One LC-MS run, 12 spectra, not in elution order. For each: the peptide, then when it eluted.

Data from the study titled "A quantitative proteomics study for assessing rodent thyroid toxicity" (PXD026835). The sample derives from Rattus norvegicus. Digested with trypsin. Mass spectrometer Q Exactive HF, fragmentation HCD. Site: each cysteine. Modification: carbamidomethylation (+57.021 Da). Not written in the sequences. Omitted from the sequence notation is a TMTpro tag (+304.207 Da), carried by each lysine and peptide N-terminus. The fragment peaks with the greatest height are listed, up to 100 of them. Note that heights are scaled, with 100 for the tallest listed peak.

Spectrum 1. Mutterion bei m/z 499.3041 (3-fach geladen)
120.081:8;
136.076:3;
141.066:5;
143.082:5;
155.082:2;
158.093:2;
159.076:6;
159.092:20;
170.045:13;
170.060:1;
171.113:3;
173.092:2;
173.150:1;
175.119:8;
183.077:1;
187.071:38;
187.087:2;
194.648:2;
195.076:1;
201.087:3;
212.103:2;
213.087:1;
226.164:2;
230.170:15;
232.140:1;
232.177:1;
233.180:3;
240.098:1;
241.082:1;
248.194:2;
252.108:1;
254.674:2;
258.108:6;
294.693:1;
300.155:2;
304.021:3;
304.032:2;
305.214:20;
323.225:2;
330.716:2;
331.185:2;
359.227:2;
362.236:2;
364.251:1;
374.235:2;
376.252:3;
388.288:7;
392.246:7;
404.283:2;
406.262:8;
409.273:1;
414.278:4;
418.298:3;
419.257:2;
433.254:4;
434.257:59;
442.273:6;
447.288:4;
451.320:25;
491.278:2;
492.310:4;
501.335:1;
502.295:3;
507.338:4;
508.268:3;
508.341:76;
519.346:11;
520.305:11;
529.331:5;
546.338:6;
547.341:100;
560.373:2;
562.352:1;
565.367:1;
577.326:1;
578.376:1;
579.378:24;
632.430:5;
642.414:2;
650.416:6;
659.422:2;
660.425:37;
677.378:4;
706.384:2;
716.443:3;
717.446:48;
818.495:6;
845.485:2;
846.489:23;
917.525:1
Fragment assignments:
ion	m/z
int AA	143.082
int GE-CO	159.076
int IG	171.113
int EA-CO	173.092
int EA-H2O	183.077
int GE	187.071
int EA	201.087
y1 2+	226.164
int GEA-H2O	240.098
y2 2+	254.674
int GEA	258.108
int IGE	300.155
cleaved tag	305.214
a1	406.262
b1	434.257
y1	451.320
y2	508.341
a2	519.346
b2-H2O	529.331
b2	547.341
y3-NH3	562.352
y3	579.378
a3	632.430
b3-H2O	642.414
y4	650.416
b3	660.425
b4	717.446
a5	818.495
b5	846.489
b6	917.525
Assignment: ELIGEAAGK
Probability correct: 99%
Eluted at 62.9 min

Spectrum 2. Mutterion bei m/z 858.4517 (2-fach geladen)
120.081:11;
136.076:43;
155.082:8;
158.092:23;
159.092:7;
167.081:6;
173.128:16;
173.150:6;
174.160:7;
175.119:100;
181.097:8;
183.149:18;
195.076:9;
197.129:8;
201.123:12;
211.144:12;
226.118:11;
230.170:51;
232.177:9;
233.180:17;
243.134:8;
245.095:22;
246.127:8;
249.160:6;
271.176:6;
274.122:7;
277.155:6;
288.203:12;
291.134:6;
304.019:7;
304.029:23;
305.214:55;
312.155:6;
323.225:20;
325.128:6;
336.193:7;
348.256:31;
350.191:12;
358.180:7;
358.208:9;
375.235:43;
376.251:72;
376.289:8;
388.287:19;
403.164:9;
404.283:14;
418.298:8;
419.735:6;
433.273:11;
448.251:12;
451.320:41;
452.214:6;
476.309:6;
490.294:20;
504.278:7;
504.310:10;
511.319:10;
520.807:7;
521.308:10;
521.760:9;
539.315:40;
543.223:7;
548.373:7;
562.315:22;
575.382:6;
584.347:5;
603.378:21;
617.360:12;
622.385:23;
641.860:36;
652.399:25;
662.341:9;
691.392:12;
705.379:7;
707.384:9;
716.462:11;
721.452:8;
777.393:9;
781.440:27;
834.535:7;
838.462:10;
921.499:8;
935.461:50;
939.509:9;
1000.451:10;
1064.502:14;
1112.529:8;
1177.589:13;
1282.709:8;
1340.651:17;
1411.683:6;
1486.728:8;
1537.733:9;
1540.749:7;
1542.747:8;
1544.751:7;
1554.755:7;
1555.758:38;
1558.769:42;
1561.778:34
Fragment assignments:
ion	m/z
immonium Y	136.076
y1-NH3	158.092
y1	175.119
y2-NH3	271.176
y2	288.203
cleaved tag	305.214
a1	348.256
y3-NH3	358.208
y3	375.235
b1	376.251
int CLE	403.164
y4	504.278
a2	511.319
b2-H2O	521.308
b2	539.315
y5	617.360
b3	652.399
y6	777.393
b4	781.440
b5	838.462
b6-H2O	921.499
y8	935.461
b6	939.509
y9	1064.502
y10	1177.589
y11	1340.651
Assignment: AYLEGTCLESLR
Probability correct: 99%
Eluted at 78.3 min

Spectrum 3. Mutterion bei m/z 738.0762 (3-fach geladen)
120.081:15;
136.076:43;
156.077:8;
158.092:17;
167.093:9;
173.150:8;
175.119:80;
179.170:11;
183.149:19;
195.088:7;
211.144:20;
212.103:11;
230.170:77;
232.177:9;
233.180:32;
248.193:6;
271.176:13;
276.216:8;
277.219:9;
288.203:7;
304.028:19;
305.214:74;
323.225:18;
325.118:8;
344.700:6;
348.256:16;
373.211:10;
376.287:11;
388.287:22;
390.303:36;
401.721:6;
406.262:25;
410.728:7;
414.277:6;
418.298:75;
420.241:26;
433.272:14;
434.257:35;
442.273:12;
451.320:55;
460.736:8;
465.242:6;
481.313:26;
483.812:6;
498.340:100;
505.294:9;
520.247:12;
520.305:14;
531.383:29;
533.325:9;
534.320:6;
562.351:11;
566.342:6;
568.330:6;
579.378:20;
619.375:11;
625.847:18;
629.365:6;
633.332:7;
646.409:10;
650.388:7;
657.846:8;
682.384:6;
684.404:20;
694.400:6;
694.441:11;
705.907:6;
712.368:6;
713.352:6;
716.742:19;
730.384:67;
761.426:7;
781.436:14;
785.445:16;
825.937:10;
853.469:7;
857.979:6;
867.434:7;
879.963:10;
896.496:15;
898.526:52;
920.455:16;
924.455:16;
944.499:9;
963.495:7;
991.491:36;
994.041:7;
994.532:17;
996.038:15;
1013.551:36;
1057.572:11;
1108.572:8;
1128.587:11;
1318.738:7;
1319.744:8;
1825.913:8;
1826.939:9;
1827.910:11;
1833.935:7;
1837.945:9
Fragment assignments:
ion	m/z
y1-NH3	158.092
y1	175.119
y2-NH3	271.176
y2	288.203
cleaved tag	305.214
a1	406.262
b1	434.257
y4-NH3	481.313
y4	498.340
b2	505.294
b6 2+	657.846
y6	684.404
parent-CH4SO 3+	716.742
y7	785.445
y8	898.526
y10	1128.587
Assignment: EAM[Oxidation]KDDITGEPLIR
Probability correct: 99%
Looks chimeric with: ILYSDQK (2+), giving y1 451.320, b2 531.383, y2 579.378, y3 694.400, b3 694.441, y4 781.436, y5 944.499
Eluted at 62.1 min

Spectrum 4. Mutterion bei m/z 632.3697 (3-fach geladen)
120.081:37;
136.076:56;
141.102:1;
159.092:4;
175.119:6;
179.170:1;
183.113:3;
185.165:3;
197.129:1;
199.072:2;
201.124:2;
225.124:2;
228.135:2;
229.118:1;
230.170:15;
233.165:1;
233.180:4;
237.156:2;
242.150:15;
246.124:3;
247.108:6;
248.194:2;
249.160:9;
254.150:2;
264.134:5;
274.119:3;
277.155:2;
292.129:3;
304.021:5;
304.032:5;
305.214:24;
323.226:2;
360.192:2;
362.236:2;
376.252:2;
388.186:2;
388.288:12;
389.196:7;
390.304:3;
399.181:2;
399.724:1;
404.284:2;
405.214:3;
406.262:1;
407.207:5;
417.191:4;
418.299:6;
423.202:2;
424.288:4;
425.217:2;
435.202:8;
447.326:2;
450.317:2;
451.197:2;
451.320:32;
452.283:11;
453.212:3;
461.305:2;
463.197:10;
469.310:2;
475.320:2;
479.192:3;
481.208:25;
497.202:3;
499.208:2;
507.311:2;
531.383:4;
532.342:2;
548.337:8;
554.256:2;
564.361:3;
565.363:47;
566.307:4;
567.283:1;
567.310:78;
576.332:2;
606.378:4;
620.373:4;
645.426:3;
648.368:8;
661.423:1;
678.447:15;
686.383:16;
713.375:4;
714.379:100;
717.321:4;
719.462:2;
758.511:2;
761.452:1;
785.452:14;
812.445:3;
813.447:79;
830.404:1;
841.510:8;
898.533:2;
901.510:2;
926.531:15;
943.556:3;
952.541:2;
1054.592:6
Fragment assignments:
ion	m/z
immonium F	120.081
immonium Y	136.076
int LN	228.135
int LQ	242.150
int YL-CO	249.160
int QY-CO	264.134
int YL	277.155
int QY	292.129
cleaved tag	305.214
int LQY	405.214
a1	424.288
y1	451.320
b1	452.283
y2-NH3	548.337
y2	565.363
b2	567.310
y3-NH3	661.423
y3	678.447
a3	686.383
b3	714.379
a4	785.452
b4	813.447
y4	841.510
a5	898.533
b5	926.531
y5-NH3	952.541
b6	1054.592
Assignment: FDFVLQYLNK
Probability correct: 99%
Eluted at 114.7 min

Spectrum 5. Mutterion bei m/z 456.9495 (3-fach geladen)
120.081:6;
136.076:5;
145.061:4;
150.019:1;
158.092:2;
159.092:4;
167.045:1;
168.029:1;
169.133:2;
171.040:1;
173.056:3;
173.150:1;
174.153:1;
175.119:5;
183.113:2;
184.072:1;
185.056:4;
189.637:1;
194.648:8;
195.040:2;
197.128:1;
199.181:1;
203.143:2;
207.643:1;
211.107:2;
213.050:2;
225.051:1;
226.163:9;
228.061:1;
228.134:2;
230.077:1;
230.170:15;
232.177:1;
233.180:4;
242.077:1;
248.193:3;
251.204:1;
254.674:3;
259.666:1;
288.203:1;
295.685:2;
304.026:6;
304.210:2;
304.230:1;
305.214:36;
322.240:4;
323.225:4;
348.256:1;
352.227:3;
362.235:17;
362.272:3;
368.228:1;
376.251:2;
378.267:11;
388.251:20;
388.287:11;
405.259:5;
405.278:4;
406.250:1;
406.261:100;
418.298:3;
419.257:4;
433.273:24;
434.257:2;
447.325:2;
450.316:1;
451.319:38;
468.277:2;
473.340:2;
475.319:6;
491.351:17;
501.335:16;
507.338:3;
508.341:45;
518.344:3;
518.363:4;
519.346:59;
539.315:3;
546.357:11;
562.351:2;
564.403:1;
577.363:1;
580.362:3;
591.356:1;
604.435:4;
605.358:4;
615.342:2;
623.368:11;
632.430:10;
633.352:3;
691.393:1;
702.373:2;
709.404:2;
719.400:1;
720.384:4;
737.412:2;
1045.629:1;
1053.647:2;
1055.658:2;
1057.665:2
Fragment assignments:
ion	m/z
y1 2+	226.163
y2 2+	254.674
cleaved tag	305.214
b1	362.235
a2	447.325
y1	451.319
b2	475.319
y2	508.341
b3	562.351
y3-H2O	605.358
y3	623.368
Assignment: GLSLADGK
Probability correct: 95%
Eluted at 56.2 min

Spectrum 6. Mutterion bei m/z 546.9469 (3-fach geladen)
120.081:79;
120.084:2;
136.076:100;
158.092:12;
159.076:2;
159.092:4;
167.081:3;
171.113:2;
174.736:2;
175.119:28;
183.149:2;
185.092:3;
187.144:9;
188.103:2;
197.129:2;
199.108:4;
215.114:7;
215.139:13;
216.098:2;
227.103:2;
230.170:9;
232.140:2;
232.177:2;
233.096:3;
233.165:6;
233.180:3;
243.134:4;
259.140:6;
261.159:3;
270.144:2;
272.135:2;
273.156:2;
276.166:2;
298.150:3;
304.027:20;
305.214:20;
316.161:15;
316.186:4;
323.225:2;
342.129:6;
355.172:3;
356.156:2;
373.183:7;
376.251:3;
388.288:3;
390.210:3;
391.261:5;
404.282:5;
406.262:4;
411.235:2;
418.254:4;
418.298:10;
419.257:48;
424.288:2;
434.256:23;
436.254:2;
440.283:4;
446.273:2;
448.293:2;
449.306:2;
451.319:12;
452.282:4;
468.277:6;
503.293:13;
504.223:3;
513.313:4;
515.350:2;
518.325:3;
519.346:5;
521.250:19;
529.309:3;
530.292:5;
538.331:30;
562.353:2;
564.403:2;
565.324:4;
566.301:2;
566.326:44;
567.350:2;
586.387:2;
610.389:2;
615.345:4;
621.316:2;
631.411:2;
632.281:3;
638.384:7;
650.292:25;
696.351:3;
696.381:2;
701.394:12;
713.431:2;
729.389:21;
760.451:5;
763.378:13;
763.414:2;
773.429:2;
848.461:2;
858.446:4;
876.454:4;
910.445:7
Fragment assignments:
ion	m/z
immonium F	120.081
immonium Y	136.076
y1-NH3	158.092
y1	175.119
int NT-CO	188.103
int LE-CO	215.139
int NT	216.098
int FL-CO	233.165
int LE	243.134
y2-NH3	259.140
int FL	261.159
y2	276.166
cleaved tag	305.214
y3-NH3	373.183
y3	390.210
a1	391.261
b1	419.257
y4-NH3	504.223
y4	521.250
a2	538.331
b2	566.326
y5-H2O	632.281
y5	650.292
a3	701.394
b3	729.389
y6	763.378
a4	848.461
b4-H2O	858.446
b4	876.454
y7	910.445
Assignment: NFYFLEMNTR
Probability correct: 99%
Eluted at 91.2 min

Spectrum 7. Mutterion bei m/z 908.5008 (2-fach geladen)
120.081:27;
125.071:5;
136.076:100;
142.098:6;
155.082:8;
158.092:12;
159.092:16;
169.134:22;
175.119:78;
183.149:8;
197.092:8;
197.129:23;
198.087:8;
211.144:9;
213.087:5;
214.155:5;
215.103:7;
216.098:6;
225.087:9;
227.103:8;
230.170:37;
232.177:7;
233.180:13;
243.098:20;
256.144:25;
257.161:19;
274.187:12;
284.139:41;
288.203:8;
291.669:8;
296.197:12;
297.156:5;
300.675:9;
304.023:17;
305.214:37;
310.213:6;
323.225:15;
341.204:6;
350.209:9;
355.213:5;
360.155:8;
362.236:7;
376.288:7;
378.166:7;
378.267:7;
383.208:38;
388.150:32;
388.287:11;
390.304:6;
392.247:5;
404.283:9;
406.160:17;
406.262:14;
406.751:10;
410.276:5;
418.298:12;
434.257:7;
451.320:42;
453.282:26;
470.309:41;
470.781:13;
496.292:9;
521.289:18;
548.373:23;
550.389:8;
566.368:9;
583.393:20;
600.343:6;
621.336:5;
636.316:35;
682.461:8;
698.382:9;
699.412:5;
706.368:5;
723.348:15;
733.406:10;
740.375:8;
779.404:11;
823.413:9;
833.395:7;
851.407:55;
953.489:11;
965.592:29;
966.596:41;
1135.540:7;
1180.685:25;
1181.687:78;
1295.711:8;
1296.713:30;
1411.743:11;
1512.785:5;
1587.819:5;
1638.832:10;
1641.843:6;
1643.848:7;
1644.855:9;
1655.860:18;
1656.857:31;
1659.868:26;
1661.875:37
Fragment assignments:
ion	m/z
y1-NH3	158.092
immonium W	159.092
y1	175.119
y2-NH3	257.161
y2	274.187
int PVV	296.197
cleaved tag	305.214
int VLP	310.213
a1	378.267
int PWV	383.208
b1	406.262
y4-NH3	453.282
y4	470.309
int PWVL	496.292
b2	521.289
y5-NH3	566.368
y5	583.393
b3	636.316
y6	682.461
b4	723.348
a5	823.413
b5-H2O	833.395
b5	851.407
y8	965.592
y10	1180.685
y11	1295.711
Assignment: TDDSQPWVLPVVR
Probability correct: 99%
Eluted at 89.1 min

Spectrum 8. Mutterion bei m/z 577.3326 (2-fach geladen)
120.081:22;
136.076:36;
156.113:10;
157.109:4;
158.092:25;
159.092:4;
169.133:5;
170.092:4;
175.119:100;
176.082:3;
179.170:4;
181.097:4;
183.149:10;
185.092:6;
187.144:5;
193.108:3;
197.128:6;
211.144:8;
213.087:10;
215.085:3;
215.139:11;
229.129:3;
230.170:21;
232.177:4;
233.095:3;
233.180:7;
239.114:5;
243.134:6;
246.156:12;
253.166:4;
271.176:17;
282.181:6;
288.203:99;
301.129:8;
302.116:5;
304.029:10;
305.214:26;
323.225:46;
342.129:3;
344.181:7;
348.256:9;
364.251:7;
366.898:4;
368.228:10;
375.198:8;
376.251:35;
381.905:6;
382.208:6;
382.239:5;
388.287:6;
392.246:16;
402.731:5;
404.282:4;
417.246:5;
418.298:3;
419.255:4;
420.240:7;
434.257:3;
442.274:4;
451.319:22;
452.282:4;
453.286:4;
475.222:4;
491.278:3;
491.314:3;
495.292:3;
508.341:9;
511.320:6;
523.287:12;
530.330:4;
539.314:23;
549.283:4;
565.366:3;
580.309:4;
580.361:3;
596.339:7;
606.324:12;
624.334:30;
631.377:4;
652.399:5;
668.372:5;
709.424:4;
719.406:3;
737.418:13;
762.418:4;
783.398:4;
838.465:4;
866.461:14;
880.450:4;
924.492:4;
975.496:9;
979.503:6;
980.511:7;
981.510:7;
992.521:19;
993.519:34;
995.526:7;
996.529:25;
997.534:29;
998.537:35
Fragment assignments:
ion	m/z
y1-H2O	157.109
y1-NH3	158.092
y1	175.119
y2-NH3	271.176
y2	288.203
cleaved tag	305.214
int TLE	344.181
a1	364.251
b1	392.246
y3	417.246
int MTLE	475.222
a2	495.292
b2	523.287
y4	530.330
a3	596.339
b3-H2O	606.324
b3	624.334
y5	631.377
a4	709.424
b4-H2O	719.406
b4	737.418
y6	762.418
a5	838.465
b5	866.461
Assignment: SMTLEIR
Probability correct: 99%
Eluted at 60.1 min

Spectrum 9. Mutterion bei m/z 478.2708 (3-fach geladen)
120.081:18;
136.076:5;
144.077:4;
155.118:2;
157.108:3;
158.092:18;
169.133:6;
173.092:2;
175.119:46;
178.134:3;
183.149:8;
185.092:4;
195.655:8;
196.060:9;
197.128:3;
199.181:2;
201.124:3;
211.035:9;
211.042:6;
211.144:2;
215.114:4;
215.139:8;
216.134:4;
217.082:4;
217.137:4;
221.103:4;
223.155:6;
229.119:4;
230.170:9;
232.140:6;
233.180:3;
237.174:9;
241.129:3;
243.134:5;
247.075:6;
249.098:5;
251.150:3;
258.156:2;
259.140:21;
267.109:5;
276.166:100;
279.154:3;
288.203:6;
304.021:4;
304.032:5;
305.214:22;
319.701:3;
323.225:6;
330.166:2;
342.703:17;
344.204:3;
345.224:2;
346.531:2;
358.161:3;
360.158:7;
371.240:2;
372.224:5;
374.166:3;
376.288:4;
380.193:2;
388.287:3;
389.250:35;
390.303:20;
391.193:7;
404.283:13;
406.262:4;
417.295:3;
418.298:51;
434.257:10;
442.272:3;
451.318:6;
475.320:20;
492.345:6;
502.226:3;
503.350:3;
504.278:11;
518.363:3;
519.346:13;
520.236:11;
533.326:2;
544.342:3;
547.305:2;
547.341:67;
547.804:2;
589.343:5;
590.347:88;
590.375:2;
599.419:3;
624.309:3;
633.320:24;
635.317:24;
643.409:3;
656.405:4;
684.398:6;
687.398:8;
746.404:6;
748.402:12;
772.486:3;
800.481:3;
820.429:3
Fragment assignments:
ion	m/z
y1-H2O	157.108
y1-NH3	158.092
y1	175.119
int PL-CO	183.149
int PL	211.144
int LE-CO	215.139
int DT	217.082
int LE	243.134
y2-H2O	258.156
y2-NH3	259.140
y2	276.166
cleaved tag	305.214
int LED	358.161
y3-NH3	374.166
a1	390.303
y3	391.193
b1	418.298
b2	475.320
y4-H2O	502.226
y4	520.236
b3	590.347
y5	633.320
b4	687.398
y6	746.404
a5	772.486
b5	800.481
Assignment: IGDPLLEDTR
Probability correct: 99%
Eluted at 74.2 min

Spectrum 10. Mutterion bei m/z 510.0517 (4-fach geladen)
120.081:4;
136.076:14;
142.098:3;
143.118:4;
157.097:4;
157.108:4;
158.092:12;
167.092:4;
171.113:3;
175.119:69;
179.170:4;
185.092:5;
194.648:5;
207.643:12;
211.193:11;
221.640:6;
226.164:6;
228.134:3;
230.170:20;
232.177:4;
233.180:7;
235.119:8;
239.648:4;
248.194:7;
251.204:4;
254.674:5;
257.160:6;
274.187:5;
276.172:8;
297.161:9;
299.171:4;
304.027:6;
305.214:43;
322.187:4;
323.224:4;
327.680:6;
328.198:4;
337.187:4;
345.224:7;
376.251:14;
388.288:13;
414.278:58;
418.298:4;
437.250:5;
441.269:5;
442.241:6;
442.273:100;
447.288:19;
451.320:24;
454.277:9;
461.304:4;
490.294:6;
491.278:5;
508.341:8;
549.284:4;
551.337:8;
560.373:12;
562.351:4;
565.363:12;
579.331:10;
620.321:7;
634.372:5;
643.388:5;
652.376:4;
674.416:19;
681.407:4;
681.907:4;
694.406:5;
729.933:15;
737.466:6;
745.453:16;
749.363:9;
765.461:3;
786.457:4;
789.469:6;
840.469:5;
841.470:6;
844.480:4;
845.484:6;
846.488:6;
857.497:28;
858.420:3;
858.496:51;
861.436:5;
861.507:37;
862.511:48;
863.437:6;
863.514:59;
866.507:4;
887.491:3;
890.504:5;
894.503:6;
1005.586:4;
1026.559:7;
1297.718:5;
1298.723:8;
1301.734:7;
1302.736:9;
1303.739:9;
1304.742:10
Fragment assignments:
ion	m/z
b1 2+	221.640
y1 2+	226.164
y2 2+	254.674
cleaved tag	305.214
a1	414.278
b1	442.273
y1	451.320
int PSIR	454.277
y2	508.341
a2	551.337
y3	565.363
b2	579.331
int PSIRPT	652.376
y10 2+	681.407
y10 2+ isotope	681.907
y4	694.406
y11 2+	729.933
b5-H2O	858.496
y7	1005.586
Assignment: HHPSIRPTLEGGK
Probability correct: 99%
Eluted at 40.2 min

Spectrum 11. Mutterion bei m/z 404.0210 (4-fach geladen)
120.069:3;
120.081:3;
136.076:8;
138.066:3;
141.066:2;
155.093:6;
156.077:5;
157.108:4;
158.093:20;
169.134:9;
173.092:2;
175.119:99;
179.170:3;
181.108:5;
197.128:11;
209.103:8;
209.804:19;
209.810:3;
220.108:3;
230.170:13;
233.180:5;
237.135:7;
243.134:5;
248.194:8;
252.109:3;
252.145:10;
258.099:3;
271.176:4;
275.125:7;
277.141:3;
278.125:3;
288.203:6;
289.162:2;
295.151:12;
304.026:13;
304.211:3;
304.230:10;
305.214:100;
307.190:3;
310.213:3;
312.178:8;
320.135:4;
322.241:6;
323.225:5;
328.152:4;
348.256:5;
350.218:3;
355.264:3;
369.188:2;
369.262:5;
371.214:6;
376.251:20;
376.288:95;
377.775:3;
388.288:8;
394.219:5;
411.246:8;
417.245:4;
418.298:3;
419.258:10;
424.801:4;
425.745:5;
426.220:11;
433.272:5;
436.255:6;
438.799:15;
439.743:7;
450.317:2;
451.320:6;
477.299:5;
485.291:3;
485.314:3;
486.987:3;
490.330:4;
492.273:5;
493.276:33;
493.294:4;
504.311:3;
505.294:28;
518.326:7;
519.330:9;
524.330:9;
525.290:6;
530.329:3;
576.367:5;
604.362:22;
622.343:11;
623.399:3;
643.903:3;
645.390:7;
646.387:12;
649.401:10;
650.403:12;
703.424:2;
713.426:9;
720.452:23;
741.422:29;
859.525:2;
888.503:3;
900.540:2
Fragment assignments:
ion	m/z
y1-H2O	157.108
y1-NH3	158.093
y1	175.119
y2-NH3	295.151
cleaved tag	305.214
int PVI	310.213
y2	312.178
int IVH	350.218
b1 2+	369.262
y3-NH3	394.219
y3	411.246
b2-NH3 2+	438.799
y4	524.330
y5	623.399
y6-NH3	703.424
y6	720.452
y7-NH3	859.525
Assignment: KRPVIVHR
Probability correct: 99%
Eluted at 30.3 min

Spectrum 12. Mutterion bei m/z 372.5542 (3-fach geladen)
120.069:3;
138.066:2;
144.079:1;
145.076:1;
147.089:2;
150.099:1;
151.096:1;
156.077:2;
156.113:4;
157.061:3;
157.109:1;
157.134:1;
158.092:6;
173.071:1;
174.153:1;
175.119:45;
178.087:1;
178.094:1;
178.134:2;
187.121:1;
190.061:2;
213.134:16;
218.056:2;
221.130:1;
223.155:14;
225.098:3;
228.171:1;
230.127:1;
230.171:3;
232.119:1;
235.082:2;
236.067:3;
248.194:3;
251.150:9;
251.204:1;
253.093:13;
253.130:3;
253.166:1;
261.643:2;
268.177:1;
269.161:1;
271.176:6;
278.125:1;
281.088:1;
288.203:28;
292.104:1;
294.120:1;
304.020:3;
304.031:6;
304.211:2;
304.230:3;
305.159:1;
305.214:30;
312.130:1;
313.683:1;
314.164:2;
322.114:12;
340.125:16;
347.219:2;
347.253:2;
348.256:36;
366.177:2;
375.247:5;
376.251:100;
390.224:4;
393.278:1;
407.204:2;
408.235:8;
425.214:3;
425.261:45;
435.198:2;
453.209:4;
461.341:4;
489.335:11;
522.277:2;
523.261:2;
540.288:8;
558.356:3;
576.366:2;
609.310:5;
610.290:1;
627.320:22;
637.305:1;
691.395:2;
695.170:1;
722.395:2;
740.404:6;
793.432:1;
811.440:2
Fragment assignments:
ion	m/z
y1-H2O	157.109
y1-NH3	158.092
y1	175.119
y3 2+	213.134
int HI-CO	223.155
int DH-CO	225.098
int HI	251.150
int DH	253.093
y4-H2O 2+	261.643
y2-NH3	271.176
y2	288.203
y5-H2O 2+	305.159
cleaved tag	305.214
y5 2+	314.164
int SDH-H2O	322.114
int SDH	340.125
a1	348.256
int DHI	366.177
b1	376.251
y3-NH3	408.235
y3	425.261
int ISDH	453.209
a2	461.341
b2	489.335
y4-H2O	522.277
y4-NH3	523.261
y4	540.288
b3-H2O	558.356
b3	576.366
y5-H2O	609.310
y5-NH3	610.290
y5	627.320
b4	691.395
y6-H2O	722.395
y6	740.404
Assignment: AISDHIR
Probability correct: 99%
Eluted at 32.5 min